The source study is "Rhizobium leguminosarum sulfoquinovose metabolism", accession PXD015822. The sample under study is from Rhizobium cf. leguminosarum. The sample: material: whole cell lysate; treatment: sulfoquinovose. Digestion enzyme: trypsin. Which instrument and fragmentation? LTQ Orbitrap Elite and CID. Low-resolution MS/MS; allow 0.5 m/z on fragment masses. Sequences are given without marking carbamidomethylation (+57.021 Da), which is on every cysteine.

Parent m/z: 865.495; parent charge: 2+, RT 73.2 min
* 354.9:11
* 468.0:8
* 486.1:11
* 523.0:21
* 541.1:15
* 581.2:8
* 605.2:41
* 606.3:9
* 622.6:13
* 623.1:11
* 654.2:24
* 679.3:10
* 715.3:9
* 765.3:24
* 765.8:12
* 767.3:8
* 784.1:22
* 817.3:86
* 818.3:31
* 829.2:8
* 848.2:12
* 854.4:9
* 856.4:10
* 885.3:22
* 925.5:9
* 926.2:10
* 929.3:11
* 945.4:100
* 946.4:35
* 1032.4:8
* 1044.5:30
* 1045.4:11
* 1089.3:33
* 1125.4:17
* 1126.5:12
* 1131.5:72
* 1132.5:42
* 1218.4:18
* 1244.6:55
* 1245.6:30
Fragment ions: [(605.2, "y(5)"), (817.3, "y(7) +PD"), (945.4, "y(8) +K"), (1044.5, "y(9) +V"), (1131.5, "y(10) +S"), (1244.6, "y(11) +L"), (679.3, "y(12)²⁺ +I"), (715.3, "y(13)²⁺ +A"), (765.3, "y(14)²⁺ +T"), (486.1, "b(5)"), (1125.4, "b(11)"), (354.9, "b(4)-H2O"), (468.0, "b(5)-H2O"), (581.2, "b(6)-H2O"), (767.3, "b(8)-H2O"), (856.4, "p-H2O²⁺"), (606.3, "y(5) 13C"), (818.3, "y(7) 13C"), (946.4, "y(8) 13C"), (1045.4, "y(9) 13C"), (1126.5, "b(11) 13C"), (1132.5, "y(10) 13C"), (1245.6, "y(11) 13C")]
Hits:
1) AETAILSVKPDAVIFR - confident, 99%
Mods: none
Chemical formula: C79H132N20O23
Cleavages seen: 9 of 15
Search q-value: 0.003
Precursor neutral mass: 1728.975 Da